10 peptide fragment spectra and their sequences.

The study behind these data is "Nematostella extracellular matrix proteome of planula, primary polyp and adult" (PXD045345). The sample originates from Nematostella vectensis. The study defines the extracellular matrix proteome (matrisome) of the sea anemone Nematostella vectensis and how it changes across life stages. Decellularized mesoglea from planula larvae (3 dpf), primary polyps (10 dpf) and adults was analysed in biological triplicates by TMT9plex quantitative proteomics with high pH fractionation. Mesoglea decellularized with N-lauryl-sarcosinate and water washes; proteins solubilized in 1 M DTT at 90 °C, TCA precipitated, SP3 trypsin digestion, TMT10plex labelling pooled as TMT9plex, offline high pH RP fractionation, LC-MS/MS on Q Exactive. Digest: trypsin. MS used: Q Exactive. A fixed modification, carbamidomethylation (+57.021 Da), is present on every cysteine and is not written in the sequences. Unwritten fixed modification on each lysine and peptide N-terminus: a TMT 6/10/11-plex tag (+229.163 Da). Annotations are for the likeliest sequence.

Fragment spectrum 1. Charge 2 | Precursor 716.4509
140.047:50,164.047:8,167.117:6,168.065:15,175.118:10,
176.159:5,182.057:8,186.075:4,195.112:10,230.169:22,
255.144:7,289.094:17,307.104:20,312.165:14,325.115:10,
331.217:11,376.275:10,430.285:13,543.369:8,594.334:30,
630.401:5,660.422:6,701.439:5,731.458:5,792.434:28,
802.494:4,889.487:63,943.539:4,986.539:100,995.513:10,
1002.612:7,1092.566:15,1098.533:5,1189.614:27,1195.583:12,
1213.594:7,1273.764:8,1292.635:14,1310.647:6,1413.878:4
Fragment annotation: 230.169 -> tag ion; 430.285 -> b2; 331.217 -> b1; 376.275 -> y1; 543.369 -> b3; 1002.612 -> y8; 660.422 -> y4; 731.458 -> y5; 630.401 -> b4; 701.439 -> b5; 802.494 -> y6; 943.539 -> b8
Peptide call: TVISAAGNLK, 90%
Formula: C58[13C]8H116N14[15N]2O18
Calculated monoisotopic mass: 1430.8863 Da
Error: +0.7 ppm
Matched intensity: 16%

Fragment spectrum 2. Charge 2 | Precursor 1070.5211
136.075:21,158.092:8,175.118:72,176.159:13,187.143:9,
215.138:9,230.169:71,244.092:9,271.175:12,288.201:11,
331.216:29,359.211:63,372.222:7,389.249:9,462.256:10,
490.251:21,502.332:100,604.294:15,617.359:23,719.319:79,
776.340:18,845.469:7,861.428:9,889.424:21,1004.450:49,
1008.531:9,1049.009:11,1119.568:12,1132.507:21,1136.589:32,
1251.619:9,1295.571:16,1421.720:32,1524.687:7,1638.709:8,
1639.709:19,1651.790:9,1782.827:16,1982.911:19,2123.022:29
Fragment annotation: 502.332 -> y4; 719.319 -> b4; 175.118 -> y1; 230.169 -> tag ion; 359.211 -> b1; 1004.450 -> b7; 1136.589 -> y9; 1421.720 -> y12; 331.216 -> a1; 617.359 -> y5; 889.424 -> b6; 490.251 -> b2; 136.075 -> Imm-Y; 1132.507 -> b8; 776.340 -> b5; 1295.571 -> b9; 604.294 -> b3; 1119.568 -> y9-NH3; 271.175 -> y2-NH3; 288.201 -> y2; 462.256 -> a2; 244.092 -> int(DQ); 187.143 -> int(LT-CO); 389.249 -> y3; 215.138 -> int(LT); 1251.619 -> y10; 1008.531 -> y8; 861.428 -> a6; 158.092 -> y1-NH3; 1638.709 -> b12; 372.222 -> y3-NH3; 845.469 -> y7
Peptide call: EMNDGLDQYVEDLTIR, 99%
Formula: C88[13C]4H147N22[15N]O33S
Calculated monoisotopic mass: 2139.0357 Da
Error: -3.8 ppm
Matched intensity: 87%

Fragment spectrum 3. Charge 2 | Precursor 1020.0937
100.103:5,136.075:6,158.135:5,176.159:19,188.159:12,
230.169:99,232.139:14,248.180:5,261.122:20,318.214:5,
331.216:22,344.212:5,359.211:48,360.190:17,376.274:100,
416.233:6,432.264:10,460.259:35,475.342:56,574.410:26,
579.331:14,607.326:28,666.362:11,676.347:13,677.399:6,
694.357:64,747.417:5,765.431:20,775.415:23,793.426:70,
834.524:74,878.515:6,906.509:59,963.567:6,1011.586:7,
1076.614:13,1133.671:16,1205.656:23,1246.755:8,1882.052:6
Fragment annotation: 376.274 -> y1; 230.169 -> tag ion; 834.524 -> y5; 793.426 -> b5; 694.357 -> b4; 906.509 -> b6; 475.342 -> y2; 359.211 -> b1; 460.259 -> b2; 607.326 -> b3; 574.410 -> y3; 1205.656 -> b9; 775.415 -> b5-H2O; 331.216 -> a1; 765.431 -> a5; 261.122 -> int(PY); 360.190 -> int(PYV); 1133.671 -> y8; 579.331 -> a3; 676.347 -> b4-H2O; 1076.614 -> b8; 666.362 -> a4; 432.264 -> a2; 1246.755 -> y9; 1011.586 -> prec-NH3^2; 878.515 -> a6; 136.075 -> Imm-Y; 963.567 -> y6
Peptide call: ETFSVILGEPYVVK, 99%
Formula: C91[13C]8H157N17[15N]2O26
Calculated monoisotopic mass: 2038.1756 Da
Error: -1.4 ppm
Matched intensity: 91%

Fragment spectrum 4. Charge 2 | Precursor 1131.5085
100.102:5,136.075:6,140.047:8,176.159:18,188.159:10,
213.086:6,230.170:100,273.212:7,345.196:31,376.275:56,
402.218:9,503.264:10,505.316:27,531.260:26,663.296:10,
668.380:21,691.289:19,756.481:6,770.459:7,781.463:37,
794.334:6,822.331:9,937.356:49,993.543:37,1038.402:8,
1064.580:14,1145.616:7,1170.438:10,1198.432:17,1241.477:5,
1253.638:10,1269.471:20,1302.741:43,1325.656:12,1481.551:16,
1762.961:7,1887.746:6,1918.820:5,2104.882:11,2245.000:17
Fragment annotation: 230.170 -> tag ion; 376.275 -> y1; 937.356 -> b6; 781.463 -> y4; 993.543 -> y6; 345.196 -> b1; 505.316 -> y2; 531.260 -> b3; 668.380 -> y3; 1269.471 -> b9; 691.289 -> b4; 1198.432 -> b8; 1481.551 -> b11; 1064.580 -> y7; 1325.656 -> y9; 1170.438 -> a8; 503.264 -> a3; 663.296 -> a4; 402.218 -> b2; 822.331 -> b5; 1038.402 -> b7; 213.086 -> int(PD); 136.075 -> Imm-Y; 794.334 -> a5; 1241.477 -> a9
Peptide call: DGECMDTCAPDLYEK, 99%
Formula: C88[13C]8H150N20[15N]2O34S3
Calculated monoisotopic mass: 2261.0056 Da
Error: -1.4 ppm
Matched intensity: 77%

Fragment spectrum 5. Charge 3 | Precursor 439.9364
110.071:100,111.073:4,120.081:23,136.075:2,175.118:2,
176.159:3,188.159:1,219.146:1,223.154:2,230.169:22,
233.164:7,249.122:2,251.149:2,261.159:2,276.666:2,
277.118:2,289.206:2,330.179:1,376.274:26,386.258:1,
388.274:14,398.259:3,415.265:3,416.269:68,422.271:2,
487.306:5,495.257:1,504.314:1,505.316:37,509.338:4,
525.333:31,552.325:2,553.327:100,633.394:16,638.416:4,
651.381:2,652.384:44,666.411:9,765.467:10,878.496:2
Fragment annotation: 553.327 -> b3; 110.071 -> Imm-H; 416.269 -> b2; 652.384 -> y3; 505.316 -> y2; 525.333 -> a3; 376.274 -> y1; 120.081 -> Imm-F; 230.169 -> tag ion; 388.274 -> a2; 765.467 -> y4; 666.411 -> b4; 233.164 -> int(LF-CO); 487.306 -> y2-H2O; 111.073 -> Imm-H 13C; 638.416 -> a4; 398.259 -> b2-H2O; 249.122 -> int(FE-CO); 289.206 -> a1; 261.159 -> int(LF); 251.149 -> int(HL); 277.118 -> int(FE); 223.154 -> int(HL-CO)
Peptide call: SVHLFEK, 99%
Formula: C56[13C]8H102N12[15N]2O15
Calculated monoisotopic mass: 1316.7858 Da
Error: +1.2 ppm
Matched intensity: 92%

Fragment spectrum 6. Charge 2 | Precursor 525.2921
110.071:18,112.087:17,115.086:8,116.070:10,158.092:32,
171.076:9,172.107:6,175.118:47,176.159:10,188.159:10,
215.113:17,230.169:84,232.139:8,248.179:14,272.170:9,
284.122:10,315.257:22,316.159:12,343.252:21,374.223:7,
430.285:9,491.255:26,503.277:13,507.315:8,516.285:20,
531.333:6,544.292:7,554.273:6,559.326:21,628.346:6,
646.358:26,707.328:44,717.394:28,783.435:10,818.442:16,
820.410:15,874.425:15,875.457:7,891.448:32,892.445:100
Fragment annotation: 230.169 -> tag ion; 175.118 -> y1; 707.328 -> y7; 158.092 -> y1-NH3; 717.394 -> b5; 646.358 -> b4; 491.255 -> y5; 315.257 -> a1; 559.326 -> b3; 343.252 -> b1; 516.285 -> prec-H2O^2; 112.087 -> Imm-R-NH3; 215.113 -> y2-NH3; 818.442 -> b6; 316.159 -> y3-NH3; 430.285 -> b2; 232.139 -> y2; 875.457 -> b7; 628.346 -> b4-H2O; 531.333 -> a3
Peptide call: ISESATGR, 99%
Formula: C40[13C]4H77N12[15N]O16
Calculated monoisotopic mass: 1048.5716 Da
Error: -1.8 ppm
Matched intensity: 60%

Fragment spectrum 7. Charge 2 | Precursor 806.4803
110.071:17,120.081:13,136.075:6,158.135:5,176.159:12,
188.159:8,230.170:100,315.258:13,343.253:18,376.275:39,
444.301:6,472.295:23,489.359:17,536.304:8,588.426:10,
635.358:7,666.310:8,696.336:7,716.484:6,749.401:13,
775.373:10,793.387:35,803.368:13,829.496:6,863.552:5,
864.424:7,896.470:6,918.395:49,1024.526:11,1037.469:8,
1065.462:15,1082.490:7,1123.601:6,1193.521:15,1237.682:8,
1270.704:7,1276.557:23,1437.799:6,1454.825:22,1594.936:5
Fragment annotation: 230.170 -> tag ion; 376.275 -> y1; 472.295 -> b2; 343.253 -> b1; 489.359 -> y2; 120.081 -> Imm-F; 315.258 -> a1; 749.401 -> b4; 1024.526 -> b6; 588.426 -> y3; 635.358 -> b3; 1123.601 -> b7; 444.301 -> a2; 716.484 -> y4; 136.075 -> Imm-Y; 896.470 -> b5; 863.552 -> y5
Peptide call: LEYNFQVLK, 99%
Formula: C71[13C]8H124N14[15N]2O19
Calculated monoisotopic mass: 1610.9438 Da
Error: +1.4 ppm
Matched intensity: 50%

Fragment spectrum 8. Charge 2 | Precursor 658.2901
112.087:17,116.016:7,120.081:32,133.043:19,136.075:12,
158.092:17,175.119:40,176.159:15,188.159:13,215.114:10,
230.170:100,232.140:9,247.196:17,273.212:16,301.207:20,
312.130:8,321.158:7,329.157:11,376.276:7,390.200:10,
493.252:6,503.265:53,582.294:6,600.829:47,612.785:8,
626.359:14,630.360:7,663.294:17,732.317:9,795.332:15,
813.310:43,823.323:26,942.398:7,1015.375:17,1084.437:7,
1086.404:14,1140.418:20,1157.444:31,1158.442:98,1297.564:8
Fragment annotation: 230.170 -> tag ion; 503.265 -> b3; 813.310 -> y6; 175.119 -> y1; 120.081 -> Imm-F; 823.323 -> b5; 301.207 -> b1; 133.043 -> Imm-C(cam); 663.294 -> b4; 158.092 -> y1-NH3; 112.087 -> Imm-R-NH3; 1015.375 -> y8; 273.212 -> a1; 795.332 -> a5; 329.157 -> y3-NH3; 215.114 -> y2-NH3; 232.140 -> y2; 1084.437 -> b7; 493.252 -> y4
Peptide call: ASDCCFNGR, 99%
Formula: C49[13C]4H83N16[15N]O18S2
Calculated monoisotopic mass: 1314.5648 Da
Error: +0.6 ppm
Matched intensity: 56%

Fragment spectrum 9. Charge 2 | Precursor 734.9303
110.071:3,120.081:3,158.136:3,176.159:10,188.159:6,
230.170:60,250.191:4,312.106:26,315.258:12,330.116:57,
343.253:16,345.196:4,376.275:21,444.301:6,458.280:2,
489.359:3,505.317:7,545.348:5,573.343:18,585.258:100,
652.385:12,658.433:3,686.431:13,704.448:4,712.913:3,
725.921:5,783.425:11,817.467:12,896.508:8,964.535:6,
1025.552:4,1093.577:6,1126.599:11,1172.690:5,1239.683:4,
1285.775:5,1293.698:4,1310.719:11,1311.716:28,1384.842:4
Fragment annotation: 230.170 -> tag ion; 376.275 -> y1; 573.343 -> b3; 343.253 -> b1; 686.431 -> b4; 817.467 -> b5; 652.385 -> y3; 315.258 -> a1; 1126.599 -> y7; 783.425 -> y4; 896.508 -> y5; 505.317 -> y2; 1093.577 -> b7; 964.535 -> b6; 444.301 -> b2; 725.921 -> prec-H2O^2; 545.348 -> a3; 1025.552 -> y6; 120.081 -> Imm-F; 658.433 -> a4
Peptide call: LTELMFEK, 99%
Formula: C62[13C]8H115N11[15N]2O18S
Calculated monoisotopic mass: 1467.8413 Da
Error: +3.2 ppm
Matched intensity: 45%

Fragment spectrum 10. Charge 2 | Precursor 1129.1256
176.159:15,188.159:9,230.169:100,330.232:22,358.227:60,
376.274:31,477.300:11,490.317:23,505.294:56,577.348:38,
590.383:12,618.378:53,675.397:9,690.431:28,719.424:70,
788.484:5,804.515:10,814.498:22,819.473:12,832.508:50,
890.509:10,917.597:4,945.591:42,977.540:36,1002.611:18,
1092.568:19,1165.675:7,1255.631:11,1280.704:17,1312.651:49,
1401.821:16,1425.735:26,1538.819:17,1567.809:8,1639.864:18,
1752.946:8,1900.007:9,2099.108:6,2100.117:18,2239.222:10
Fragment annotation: 230.169 -> tag ion; 719.424 -> b4; 358.227 -> b1; 505.294 -> b2; 618.378 -> b3; 832.508 -> b5; 1312.651 -> y10; 945.591 -> b6; 577.348 -> y3; 977.540 -> y7; 376.274 -> y1; 690.431 -> y4; 1425.735 -> y11; 490.317 -> y2; 814.498 -> b5-H2O; 330.232 -> a1; 1092.568 -> y8; 1639.864 -> y13; 1002.611 -> b7; 1280.704 -> b9; 1538.819 -> y12; 819.473 -> y5; 590.383 -> a3; 1255.631 -> y9; 477.300 -> a2; 890.509 -> y6; 804.515 -> a5; 1900.007 -> y15; 1752.946 -> y14; 1567.809 -> b12; 1165.675 -> b8; 917.597 -> a6
Peptide call: QFLTLLGYDSAELSNK, 99%
Formula: C97[13C]8H167N21[15N]2O31
Calculated monoisotopic mass: 2256.2407 Da
Error: -1.8 ppm
Matched intensity: 91%